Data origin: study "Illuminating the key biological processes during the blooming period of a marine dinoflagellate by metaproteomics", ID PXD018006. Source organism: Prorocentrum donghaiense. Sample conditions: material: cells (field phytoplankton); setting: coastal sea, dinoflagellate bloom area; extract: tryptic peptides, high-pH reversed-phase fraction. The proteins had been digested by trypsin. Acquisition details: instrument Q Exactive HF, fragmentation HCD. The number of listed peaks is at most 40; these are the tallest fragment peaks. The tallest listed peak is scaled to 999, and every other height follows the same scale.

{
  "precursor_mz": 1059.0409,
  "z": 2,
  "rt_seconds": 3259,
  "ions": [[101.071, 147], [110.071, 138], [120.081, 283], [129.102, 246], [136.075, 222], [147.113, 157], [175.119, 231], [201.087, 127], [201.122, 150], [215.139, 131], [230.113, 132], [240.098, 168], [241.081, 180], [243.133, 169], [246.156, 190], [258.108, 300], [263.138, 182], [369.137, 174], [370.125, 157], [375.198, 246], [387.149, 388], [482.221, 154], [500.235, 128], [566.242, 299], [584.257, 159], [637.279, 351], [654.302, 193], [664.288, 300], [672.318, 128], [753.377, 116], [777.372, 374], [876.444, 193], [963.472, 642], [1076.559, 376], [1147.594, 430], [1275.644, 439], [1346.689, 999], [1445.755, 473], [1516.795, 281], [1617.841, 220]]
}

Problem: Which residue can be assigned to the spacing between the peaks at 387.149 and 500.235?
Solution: A difference of 113.086 is observed; it matches leucine or isoleucine (L/I), residue mass 113.084.

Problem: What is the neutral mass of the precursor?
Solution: (m/z − 1.00728) × 2 = 2116.067 Da.

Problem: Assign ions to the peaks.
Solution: y1 (175.119), y2 (246.156), y3 (375.198), y6 (664.288), y7 (777.372), y8 (876.444), y9 (963.472), y10 (1076.559), y11 (1147.594), y12 (1275.644), y13 (1346.689), y14 (1445.755), y15 (1516.795), y16 (1617.841), b2 (258.108), b3 (387.149), b4 (500.235), b6 (672.318), b2-18 (240.098), b2-17 (241.081), b3-18 (369.137), b3-17 (370.125), b4-18 (482.221), b5-17 (584.257), b6-18 (654.302), b7-18 (753.377), a1 (101.071), a2 (230.113), int. EA (201.087), int. IS (201.122), int. LT (215.139), int. EL (243.133)

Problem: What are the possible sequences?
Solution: QEELTAVAQAISVLSSDEAR - high